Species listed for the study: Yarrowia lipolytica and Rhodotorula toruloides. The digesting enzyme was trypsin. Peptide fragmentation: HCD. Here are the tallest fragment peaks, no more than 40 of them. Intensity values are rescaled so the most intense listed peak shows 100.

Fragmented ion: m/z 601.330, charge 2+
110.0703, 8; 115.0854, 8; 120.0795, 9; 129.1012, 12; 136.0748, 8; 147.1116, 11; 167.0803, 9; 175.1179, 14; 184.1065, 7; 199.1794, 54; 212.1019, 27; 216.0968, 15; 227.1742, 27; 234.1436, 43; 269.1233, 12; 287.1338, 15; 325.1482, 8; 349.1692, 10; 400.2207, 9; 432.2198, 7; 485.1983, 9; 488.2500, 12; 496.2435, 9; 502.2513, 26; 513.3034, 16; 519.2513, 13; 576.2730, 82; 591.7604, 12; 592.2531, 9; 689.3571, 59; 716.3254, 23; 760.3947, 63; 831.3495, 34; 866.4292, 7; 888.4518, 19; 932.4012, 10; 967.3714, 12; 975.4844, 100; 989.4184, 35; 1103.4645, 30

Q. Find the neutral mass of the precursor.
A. First m/z − 1.00728, then × 2: 1200.645 Da.

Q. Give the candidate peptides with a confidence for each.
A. LLSQALGSAADR
Posterior probability: 99%

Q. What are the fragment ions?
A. 175.1179 -> y1; 199.1794 -> a2; 216.0968 -> int. SQ; 227.1742 -> b2; 269.1233 -> int. SQA-18; 287.1338 -> int. SQA; 400.2207 -> int. LSQA; 432.2198 -> y4; 488.2500 -> y10^2; 513.3034 -> b5; 519.2513 -> y5; 576.2730 -> y6; 689.3571 -> y7; 760.3947 -> y8; 888.4518 -> y9; 975.4844 -> y10

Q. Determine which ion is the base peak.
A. The signal at m/z 975.4844 is annotated y10: the last 10 residues (SQALGSAADR), charge 1+.